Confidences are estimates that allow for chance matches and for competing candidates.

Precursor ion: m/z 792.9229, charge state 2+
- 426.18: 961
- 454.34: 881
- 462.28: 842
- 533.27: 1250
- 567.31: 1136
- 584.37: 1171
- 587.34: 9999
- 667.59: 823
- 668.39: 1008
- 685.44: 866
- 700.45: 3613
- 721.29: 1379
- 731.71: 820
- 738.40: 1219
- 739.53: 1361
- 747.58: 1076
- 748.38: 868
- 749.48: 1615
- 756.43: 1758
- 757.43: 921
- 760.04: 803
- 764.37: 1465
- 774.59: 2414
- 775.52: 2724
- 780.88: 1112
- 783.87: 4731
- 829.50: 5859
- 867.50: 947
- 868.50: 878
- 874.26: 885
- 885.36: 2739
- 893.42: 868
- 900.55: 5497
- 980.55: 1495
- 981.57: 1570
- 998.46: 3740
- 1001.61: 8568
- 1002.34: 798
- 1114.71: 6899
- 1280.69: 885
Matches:
- AGNDILTAEIPNASAK	very high
Molecular formula: C67H113N19O25; Monoisotopic mass: 1583.8155 Da; Bonds covered: 7 of 15; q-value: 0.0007; Source protein: DNA-directed RNA polymerase subunit beta (rpoB, Q4A969); Residues: 821-836; Order not fixed by the main ion series: A1-I5, P11-A13, S14-K16
Fragment matches: 587.34 y6+, 700.45 y7+, 829.50 y8+, 900.55 y9+, 1001.61 y10+, 1114.71 y11+, 584.37 b6+, 685.44 b7+, 756.43 b8+, 885.36 b9+, 998.46 b10+, 1280.69 b13+, 454.34 b5-NH3+, 567.31 b6-NH3+, 668.39 b7-NH3+, 738.40 b8-H2O+, 867.50 b9-H2O+, 980.55 b10-H2O+, 981.57 b10-NH3+, 783.87 p-H2O++, 757.43 b8+ M+1

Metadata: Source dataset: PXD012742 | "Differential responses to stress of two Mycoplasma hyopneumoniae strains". Organisms in this study: Mesomycoplasma hyopneumoniae J and Mesomycoplasma hyopneumoniae 7448. Recorded for this sample: strain: 7448; treatment: control (no stress). Protease for the digest: trypsin. Run on LTQ Orbitrap Elite, fragmented with CID. Expect fragment mass errors of up to 0.5 m/z.